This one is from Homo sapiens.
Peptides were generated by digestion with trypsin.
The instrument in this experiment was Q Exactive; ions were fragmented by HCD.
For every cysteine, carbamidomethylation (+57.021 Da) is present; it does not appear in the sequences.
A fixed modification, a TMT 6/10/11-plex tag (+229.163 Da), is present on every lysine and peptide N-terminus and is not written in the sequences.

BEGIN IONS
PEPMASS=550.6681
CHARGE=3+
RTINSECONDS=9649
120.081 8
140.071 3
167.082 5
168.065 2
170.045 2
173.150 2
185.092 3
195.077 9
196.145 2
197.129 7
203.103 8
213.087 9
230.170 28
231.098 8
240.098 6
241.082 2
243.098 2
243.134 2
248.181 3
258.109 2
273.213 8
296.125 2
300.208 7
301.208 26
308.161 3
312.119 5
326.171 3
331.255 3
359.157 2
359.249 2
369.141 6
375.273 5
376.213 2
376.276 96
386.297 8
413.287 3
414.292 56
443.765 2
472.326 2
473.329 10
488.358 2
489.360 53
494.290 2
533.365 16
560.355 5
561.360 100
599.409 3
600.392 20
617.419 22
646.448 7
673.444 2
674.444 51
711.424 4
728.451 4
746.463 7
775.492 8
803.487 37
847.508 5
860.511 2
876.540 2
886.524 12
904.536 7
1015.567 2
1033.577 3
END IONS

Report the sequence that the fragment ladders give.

Neutral mass 1648.982 Da (precursor m/z 550.6681, 3+).

y ladder, read from the C-terminal end, beginning with water plus a proton (19.018):
y1 376.276: +357.258 = K(+229.16)
y2 489.360: +113.084 = L/I
y3 617.419: +128.059 = Q
y4 746.463: +129.044 = E
y5 847.508: +101.045 = T
End of the y ladder to MH+: 802.48 = an unresolved gap

b series (read from the N-terminus; start 1.007, a proton):
b1 301.208: +300.201 = A with the terminal +229.16
b2 414.292: +113.084 = L/I
b3 561.360: +147.068 = F
b4 674.444: +113.084 = L/I
b5 803.487: +129.043 = E
b6 904.536: +101.049 = T
b7 1033.577: +129.041 = E
Subtracting water and the last b ion from MH+: 598.40 = an unresolved gap

Assigned peptide ALFLETEQLK, theoretical mass 1648.981 Da. Caveat: nothing in these steps tells L from I.

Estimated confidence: 99%
Fragment annotation: 376.28 is y1, 489.36 is y2, 617.42 is y3, 746.46 is y4, 847.51 is y5, 301.21 is b1, 414.29 is b2, 561.36 is b3, 674.44 is b4, 803.49 is b5, 904.54 is b6, 1033.58 is b7, 359.25 is y1-NH3, 599.41 is y3-H2O, 600.39 is y3-NH3, 728.45 is y4-H2O, 886.52 is b6-H2O, 1015.57 is b7-H2O, 273.21 is a1, 386.30 is a2, 533.37 is a3, 646.45 is a4, 775.49 is a5, 876.54 is a6, 203.10 is internal ET-CO, 213.09 is internal ET-H2O, 231.10 is internal ET, 240.10 is internal EQ-H2O, 243.13 is internal LE, 258.11 is internal EQ, 359.16 is internal TEQ, 120.08 is Imm-F, 230.17 is intact tag